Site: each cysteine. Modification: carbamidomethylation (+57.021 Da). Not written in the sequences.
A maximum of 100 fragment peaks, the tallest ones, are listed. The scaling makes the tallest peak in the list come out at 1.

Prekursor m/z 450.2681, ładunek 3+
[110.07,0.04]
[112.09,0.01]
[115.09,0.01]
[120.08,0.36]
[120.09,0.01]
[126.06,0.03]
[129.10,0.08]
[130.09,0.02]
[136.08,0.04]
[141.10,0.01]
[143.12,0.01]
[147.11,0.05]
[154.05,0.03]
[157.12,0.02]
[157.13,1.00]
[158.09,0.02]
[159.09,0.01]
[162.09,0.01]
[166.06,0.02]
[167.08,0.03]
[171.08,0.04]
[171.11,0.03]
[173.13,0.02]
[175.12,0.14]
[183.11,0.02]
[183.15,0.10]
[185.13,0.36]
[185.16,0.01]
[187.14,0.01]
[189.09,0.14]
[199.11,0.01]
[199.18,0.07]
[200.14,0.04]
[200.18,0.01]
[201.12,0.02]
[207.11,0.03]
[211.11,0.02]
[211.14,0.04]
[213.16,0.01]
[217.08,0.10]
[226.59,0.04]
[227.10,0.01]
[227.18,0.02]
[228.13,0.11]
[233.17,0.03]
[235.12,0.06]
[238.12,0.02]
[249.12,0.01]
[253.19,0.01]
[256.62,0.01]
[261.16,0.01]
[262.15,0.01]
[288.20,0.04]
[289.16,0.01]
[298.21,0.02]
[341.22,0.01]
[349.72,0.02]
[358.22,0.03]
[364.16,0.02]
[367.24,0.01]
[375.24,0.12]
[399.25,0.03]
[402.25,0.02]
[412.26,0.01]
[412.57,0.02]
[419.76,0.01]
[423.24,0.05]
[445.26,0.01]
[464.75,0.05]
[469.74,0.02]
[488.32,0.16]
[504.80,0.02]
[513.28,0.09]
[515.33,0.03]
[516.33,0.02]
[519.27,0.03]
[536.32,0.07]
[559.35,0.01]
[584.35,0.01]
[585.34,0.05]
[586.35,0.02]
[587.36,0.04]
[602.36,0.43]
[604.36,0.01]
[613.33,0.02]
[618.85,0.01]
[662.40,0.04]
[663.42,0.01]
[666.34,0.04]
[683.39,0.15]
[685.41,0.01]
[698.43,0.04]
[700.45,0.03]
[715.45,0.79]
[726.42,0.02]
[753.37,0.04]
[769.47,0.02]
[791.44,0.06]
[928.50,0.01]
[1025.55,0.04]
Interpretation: IPLPHEFILNR
Chance of being right: 98%
Intensity explained: 17%
Bonds covered: 9 of 10
Termini: one end was not made by the enzyme
Ions assigned: 175.12 = y1, 289.16 = y2, 402.25 = y3, 515.33 = y4, 662.40 = y5, 791.44 = y6, 928.50 = y7, 464.75 = y7 2+, 1025.55 = y8, 513.28 = y8 2+, 211.14 = b2, 158.09 = y1-NH3, 183.15 = a2, 110.07 = H immonium, 112.09 = R-NH3 immonium, 120.08 = F immonium

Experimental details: Species of origin: Arabidopsis thaliana. Sample conditions: strain: Col-0; genotype: wild type; treatment: 15N metabolic labelling. The protease used was trypsin. Acquisition: HCD on Orbitrap Exploris 240.